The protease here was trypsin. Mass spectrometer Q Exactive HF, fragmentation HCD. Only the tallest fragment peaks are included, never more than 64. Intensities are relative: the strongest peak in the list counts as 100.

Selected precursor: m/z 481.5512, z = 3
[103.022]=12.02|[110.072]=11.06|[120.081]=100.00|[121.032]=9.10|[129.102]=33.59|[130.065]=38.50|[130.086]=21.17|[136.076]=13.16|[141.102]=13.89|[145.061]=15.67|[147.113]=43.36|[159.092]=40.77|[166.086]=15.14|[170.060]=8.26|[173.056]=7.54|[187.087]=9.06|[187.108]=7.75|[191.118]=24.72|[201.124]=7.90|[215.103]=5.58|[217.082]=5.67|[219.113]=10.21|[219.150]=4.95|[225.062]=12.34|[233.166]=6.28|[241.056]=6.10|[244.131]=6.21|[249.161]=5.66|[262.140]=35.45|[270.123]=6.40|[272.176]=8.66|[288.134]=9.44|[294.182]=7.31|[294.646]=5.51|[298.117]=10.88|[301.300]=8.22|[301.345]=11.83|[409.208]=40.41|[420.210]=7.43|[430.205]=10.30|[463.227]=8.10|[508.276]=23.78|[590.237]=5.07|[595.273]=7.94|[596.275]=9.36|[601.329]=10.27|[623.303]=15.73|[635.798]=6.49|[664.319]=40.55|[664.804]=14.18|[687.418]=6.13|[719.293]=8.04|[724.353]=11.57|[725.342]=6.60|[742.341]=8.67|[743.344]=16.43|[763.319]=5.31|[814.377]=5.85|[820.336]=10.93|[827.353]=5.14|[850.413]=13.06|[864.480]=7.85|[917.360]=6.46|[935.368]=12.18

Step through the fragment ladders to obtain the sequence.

In neutral form, the 3+ precursor at m/z 481.5512 has a mass of 1441.632 Da.

Here is the y series, read from the C-terminus and starting from water plus a proton (19.018):
y1 147.113: +128.095 = K
y2 262.140: +115.027 = D
y3 409.208: +147.068 = F
y4 508.276: +99.068 = V
y5 623.303: +115.027 = D
y6 724.353: +101.050 = T
y7 827.353: +103.000 = C
Gap from the last y ion to MH+: 615.29 = an unresolved gap

Series: b; read from: N-terminus; start: a proton (1.007):
b2 173.056: +172.049 = possibly D + G (order not shown)
b4 430.205: +257.149 = possibly E + K, or R + T (order not shown)
b6 719.293: +289.088 = possibly C + W (order not shown)
b7 820.336: +101.043 = T
b8 935.368: +115.032 = D

From b 430.205, y 827.353 and the neutral mass: 186.09 = W

These steps get as far as (172.049 Da)(257.149 Da)WCTDVFDK, leaving the gaps open.

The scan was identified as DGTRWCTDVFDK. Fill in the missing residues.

172.049 Da is DG, whose residues add up to 172.048.
257.149 Da is TR, whose residues add up to 257.149.
Total: 1441.630 Da calculated, 1441.632 Da from the precursor.

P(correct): 99%
Fragment annotation: 147.113 y1 +K | 262.140 y2 +D | 409.208 y3 +F | 508.276 y4 +V | 623.303 y5 +D | 724.353 y6 +T | 827.353 y7 +C | 635.798 y10²⁺ +TRW | 173.056 b2 +DG | 430.205 b4 +TR | 719.293 b6 +WC | 820.336 b7 +T | 935.368 b8 +D | 129.102 y1-H2O | 130.086 y1-NH3 | 244.131 y2-H2O | 917.360 b8-H2O | 145.061 a2 | 187.108 internal-DV-CO | 215.103 internal-DV | 217.082 internal-TD | 120.081 imm F | 159.092 imm W